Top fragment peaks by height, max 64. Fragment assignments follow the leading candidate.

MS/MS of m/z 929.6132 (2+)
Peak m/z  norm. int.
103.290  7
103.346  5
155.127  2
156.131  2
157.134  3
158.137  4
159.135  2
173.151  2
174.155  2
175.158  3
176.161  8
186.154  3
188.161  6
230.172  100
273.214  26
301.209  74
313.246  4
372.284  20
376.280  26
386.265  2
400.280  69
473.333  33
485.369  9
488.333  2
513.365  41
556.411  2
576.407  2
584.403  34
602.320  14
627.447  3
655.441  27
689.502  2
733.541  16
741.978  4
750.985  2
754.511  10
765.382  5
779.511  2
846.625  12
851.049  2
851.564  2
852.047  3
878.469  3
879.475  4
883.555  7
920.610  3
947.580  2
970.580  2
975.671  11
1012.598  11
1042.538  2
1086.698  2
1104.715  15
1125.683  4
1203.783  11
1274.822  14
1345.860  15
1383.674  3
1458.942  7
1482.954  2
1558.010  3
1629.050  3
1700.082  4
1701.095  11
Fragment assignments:
230.17: whole tag
273.21: a1
301.21: b1
372.28: a2
376.28: y1
400.28: b2
485.37: a3
513.37: b3
556.41: a4
584.40: b4
627.45: a5
655.44: b5
733.54: y2
741.98: b10 2+
754.51: b6
779.51: y10 2+
846.63: y3
883.56: b7
920.61: precursor-H2O 2+
975.67: y4
1012.60: b8
1086.70: y5-H2O
1104.72: y5
1125.68: b9
1203.78: y6
1274.82: y7
1345.86: y8
1458.94: y9
1482.95: b10
1558.01: y10
Candidates:
  [+229.1629]-AVIAAVEELK[+229.1629]K[+229.1629]	secure, 99%
Modifications: a TMT 6/10/11-plex tag on the N-terminus, a TMT 6/10/11-plex tag on K10 and a TMT 6/10/11-plex tag on K11 | Precursor error: +11.3 ppm | Explained intensity: 78% | Bond coverage: 10 of 10 | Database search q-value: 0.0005 | Stretches of unproven order: none

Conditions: Digestion of the proteins employed trypsin. The technique used to fragment the peptides was HCD.